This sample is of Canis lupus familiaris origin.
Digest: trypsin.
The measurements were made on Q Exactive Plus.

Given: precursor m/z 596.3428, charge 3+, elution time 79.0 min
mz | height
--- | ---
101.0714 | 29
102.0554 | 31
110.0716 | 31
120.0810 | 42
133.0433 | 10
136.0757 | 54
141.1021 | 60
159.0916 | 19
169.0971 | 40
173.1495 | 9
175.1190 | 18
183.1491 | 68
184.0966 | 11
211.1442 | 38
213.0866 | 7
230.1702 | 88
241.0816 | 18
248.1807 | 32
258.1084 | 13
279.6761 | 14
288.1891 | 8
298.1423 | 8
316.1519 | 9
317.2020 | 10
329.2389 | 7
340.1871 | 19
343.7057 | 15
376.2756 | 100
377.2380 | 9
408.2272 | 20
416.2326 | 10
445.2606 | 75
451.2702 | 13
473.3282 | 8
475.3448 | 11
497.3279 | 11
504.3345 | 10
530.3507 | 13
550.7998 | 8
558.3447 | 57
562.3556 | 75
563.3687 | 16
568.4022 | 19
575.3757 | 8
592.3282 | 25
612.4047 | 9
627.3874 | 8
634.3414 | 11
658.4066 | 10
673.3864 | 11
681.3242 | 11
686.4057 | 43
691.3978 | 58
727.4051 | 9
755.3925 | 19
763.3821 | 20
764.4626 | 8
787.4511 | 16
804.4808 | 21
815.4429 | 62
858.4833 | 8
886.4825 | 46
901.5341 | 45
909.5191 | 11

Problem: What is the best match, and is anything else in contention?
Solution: {"[TMT6plex]-SQLQEAPLEWK[TMT6plex]": "99%"}

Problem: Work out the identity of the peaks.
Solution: 376.28 = y1+ +K[TMT6plex], 562.36 = y2+ +W, 691.40 = y3+ +E, 804.48 = y4+ +L, 901.53 = y5+ +P, 451.27 = y5++, 317.20 = b1+ +[TMT6plex]-S, 445.26 = b2+ +Q, 558.34 = b3+ +L, 686.41 = b4+ +Q, 815.44 = b5+ +E, 886.48 = b6+ +A, 673.39 = y3-H2O+, 787.45 = y4-NH3+, 530.35 = a3+, 658.41 = a4+, 858.48 = a6+, 141.10 = int. AP-CO, 169.10 = int. AP, 183.15 = int. PL-CO, 211.14 = int. PL, 258.11 = int. QE, 298.14 = int. EAP, 340.19 = int. PLE, 101.07 = immonium Q, 102.06 = immonium E, 159.09 = immonium W, 230.17 = tag ion